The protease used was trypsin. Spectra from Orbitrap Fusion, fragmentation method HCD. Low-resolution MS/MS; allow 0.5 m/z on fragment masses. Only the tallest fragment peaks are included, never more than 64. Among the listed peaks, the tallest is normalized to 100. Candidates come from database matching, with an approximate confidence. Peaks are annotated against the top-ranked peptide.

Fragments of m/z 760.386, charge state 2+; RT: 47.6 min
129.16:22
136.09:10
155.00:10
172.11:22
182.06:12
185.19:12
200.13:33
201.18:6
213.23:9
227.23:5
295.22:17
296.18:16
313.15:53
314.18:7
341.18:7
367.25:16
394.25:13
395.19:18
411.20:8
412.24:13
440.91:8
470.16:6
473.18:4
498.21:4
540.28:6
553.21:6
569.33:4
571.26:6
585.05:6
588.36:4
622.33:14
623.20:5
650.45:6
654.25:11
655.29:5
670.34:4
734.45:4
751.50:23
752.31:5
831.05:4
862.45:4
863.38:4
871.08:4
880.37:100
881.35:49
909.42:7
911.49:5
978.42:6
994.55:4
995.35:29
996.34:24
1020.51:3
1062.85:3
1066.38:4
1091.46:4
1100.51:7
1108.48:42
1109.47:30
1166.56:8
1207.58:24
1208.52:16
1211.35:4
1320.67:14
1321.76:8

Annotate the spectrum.
129.16 -> y1-18, 136.09 -> Y immonium, 172.11 -> a2, 182.06 -> b2-18, 200.13 -> b2, 295.22 -> b3-18, 313.15 -> b3, 394.25 -> b4-18, 395.19 -> b4-17, 411.20 -> y3, 412.24 -> b4, 440.91 -> y7(2+), 498.21 -> y8(2+), 540.28 -> y4, 622.33 -> b6-18, 623.20 -> b6-18 13C, 654.25 -> y5, 655.29 -> y5 13C, 751.50 -> precursor-18(2+), 862.45 -> y7-18, 863.38 -> y7-17, 880.37 -> y7, 881.35 -> y7 13C, 978.42 -> y8-17, 995.35 -> y8, 1108.48 -> y9, 1207.58 -> y10, 1208.52 -> y10 13C, 1320.67 -> y11, 1321.76 -> y11 13C

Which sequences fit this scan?
#1 QALVLDPENETYK, very high, 99%

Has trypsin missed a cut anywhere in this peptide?
Count: 0.

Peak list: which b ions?
b2, b3 and b4.

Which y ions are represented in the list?
y3, y4, y5, y7, y8, y9, y10 and y11.